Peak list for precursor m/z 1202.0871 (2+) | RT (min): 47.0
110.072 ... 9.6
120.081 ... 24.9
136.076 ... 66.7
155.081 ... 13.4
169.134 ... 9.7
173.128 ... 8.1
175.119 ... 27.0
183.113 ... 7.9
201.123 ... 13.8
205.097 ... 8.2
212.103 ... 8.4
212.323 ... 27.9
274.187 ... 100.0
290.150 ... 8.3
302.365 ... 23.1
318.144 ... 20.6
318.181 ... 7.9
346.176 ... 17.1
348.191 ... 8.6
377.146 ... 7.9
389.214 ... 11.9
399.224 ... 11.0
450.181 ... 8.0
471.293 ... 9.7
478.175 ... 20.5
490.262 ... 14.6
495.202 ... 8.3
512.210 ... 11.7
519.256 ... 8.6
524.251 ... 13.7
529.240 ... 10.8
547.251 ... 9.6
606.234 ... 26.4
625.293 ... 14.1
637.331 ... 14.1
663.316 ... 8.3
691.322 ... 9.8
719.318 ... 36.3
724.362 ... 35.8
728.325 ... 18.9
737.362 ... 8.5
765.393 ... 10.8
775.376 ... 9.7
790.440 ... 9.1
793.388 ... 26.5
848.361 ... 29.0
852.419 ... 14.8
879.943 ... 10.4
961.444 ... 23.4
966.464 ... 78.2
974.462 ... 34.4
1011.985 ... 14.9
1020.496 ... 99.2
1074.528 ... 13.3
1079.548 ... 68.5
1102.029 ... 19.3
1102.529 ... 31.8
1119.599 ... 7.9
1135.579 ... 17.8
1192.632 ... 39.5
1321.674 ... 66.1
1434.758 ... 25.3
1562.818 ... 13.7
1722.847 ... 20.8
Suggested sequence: VTYPGYC(+57.02)QIEIINQSFTDVR
Certainty: secure, 99%
Other candidates: none in contention
Mods: carbamidomethylation on C7
Formula: C107H163N27O34S
Theoretical neutral mass: 2402.1576 Da
Bonds covered: 16 of 19
Protein's organism: Legionella pneumophila
Measured neutral mass: 2402.160 Da
Specificity: one end was not made by the enzyme
Order not shown by the fragments: V1-T2, P4-Y6
Peak assignments: y1 +R at 175.119 | y2 +V at 274.187 | y3 +D at 389.214 | y4 +T at 490.262 | y5 +F at 637.331 | y6 +S at 724.362 | y7 +Q at 852.419 | y8 +N at 966.464 | y9 +I at 1079.548 | y10 +I at 1192.632 | y11 +E at 1321.674 | y12 +I at 1434.758 | y13 +Q at 1562.818 | y14 +C(+57.02) at 1722.847 | y17^2 +PGY at 1020.496 | y18^2 +Y at 1102.029 | b2 +VT at 201.123 | y17-NH3^2 at 1011.985 | b2-H2O at 183.113 | b3-H2O at 346.176 | b6-H2O at 663.316 | a2 at 173.128 | internal PG at 155.081 | internal YPG at 318.144 | internal PGYC(+57.02) at 478.175 | internal PGYC(+57.02)Q at 606.234 | internal PGYC(+57.02)QI at 719.318 | imm F at 120.081 | imm Y at 136.076 | y18^2+i at 1102.529

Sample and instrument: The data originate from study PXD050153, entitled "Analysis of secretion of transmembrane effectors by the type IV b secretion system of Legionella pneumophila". The biological source of the sample is Legionella pneumophila. The peptides come from proteins digested with trypsin. Instrument: Q Exactive; fragmentation: HCD.